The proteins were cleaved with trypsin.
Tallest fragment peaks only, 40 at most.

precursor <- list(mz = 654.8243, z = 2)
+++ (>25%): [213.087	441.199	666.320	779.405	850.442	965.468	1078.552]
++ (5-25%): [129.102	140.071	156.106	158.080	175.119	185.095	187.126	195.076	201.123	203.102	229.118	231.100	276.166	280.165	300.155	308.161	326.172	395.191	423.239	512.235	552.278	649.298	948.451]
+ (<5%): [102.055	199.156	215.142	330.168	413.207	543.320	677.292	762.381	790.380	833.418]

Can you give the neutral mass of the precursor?
The calculation (m/z − 1.00728) × 2 returns 1307.634 Da.

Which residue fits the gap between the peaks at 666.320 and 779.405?
The gap equals 113.085 and corresponds to leucine or isoleucine (L/I), which has a residue mass of 113.084.

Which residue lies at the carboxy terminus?
Arginine [R].

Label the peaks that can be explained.
102.055: a1, 175.119: y1, 201.123: int LD-CO, 203.102: a2, 213.087: b2-H2O, 229.118: int LD, 231.100: b2, 276.166: y2, 300.155: int LDA, 326.172: b3-H2O, 330.168: int TLD, 423.239: y3, 441.199: b4-H2O, 512.235: b5-H2O, 552.278: y4, 649.298: y5-NH3, 666.320: y5, 762.381: y6-NH3, 779.405: y6, 833.418: y7-NH3, 850.442: y7, 965.468: y8, 1078.552: y9

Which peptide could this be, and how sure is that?
ETLDALNEFTR
Est. probability: 0.99